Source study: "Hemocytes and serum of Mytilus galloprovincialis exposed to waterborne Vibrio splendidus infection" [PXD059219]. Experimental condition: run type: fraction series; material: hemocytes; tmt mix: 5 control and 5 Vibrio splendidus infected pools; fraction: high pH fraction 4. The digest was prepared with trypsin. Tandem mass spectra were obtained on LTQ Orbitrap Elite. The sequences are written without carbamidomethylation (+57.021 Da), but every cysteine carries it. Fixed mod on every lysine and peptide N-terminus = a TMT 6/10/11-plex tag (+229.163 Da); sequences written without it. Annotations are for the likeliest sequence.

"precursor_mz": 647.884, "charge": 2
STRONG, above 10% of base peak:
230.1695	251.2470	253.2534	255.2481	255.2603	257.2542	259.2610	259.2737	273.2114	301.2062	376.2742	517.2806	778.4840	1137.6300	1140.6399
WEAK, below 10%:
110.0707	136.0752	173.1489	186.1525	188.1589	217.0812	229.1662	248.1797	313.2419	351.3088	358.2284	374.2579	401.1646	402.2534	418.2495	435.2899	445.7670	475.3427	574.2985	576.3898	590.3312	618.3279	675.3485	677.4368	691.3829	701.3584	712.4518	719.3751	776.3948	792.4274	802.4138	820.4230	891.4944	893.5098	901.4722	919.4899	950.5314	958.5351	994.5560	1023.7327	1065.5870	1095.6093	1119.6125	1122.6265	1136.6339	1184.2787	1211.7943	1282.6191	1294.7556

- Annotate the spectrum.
  376.2742 = y1, 475.3427 = y2, 576.3898 = y3, 677.4368 = y4, 778.4840 = y5, 893.5098 = y6, 994.5560 = y7, 301.2062 = b1, 402.2534 = b2, 517.2806 = b3, 618.3279 = b4, 719.3751 = b5, 820.4230 = b6, 919.4899 = b7, 701.3584 = b5-H2O, 802.4138 = b6-H2O, 901.4722 = b7-H2O, 273.2114 = a1, 374.2579 = a2, 590.3312 = a4, 691.3829 = a5, 792.4274 = a6, 891.4944 = a7, 1294.7556 = precursor, 230.1695 = cleaved tag

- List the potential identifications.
    ATDTTTVK | very strong, 99%

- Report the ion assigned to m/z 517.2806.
  The peak at m/z 517.2806 is b3: the first 3 residues (ATD), charge 1+.

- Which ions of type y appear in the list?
  y1, y2, y3, y4, y5, y6 and y7.

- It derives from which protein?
  26S proteasome regulatory subunit N2 (MGAL_10B036886, A0A8B6FQD5), residues 306 to 313.